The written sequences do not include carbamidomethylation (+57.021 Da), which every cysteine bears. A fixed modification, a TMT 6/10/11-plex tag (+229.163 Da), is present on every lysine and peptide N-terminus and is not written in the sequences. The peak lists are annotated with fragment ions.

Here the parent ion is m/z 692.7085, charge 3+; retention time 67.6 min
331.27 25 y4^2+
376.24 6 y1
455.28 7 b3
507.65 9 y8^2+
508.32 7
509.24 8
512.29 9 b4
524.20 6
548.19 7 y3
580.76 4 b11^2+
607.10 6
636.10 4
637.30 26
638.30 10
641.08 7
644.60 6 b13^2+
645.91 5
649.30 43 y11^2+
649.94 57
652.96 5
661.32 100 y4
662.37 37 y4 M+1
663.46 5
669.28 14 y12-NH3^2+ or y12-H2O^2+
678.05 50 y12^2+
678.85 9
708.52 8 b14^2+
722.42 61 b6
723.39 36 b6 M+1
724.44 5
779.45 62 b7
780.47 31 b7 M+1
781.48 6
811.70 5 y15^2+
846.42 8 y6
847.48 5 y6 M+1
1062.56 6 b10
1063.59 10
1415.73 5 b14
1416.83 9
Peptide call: GPAGPIGP[Oxidation]P[Oxidation]GPAGQP[Oxidation]GDK - 65% / GPAGPIGPP[Oxidation]GP[Oxidation]AGQP[Oxidation]GDK - 10%
The site of the modification is ambiguous.
Precursor neutral mass: 2075.104 Da

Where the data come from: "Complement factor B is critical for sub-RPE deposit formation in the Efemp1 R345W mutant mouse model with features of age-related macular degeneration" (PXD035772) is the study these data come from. The sample under study is from Mus musculus. The sample was digested using trypsin. The fragmentation method was CID, and the measurements were made on Orbitrap Fusion Lumos. Fragment masses are of low resolution, good to about 0.5 m/z.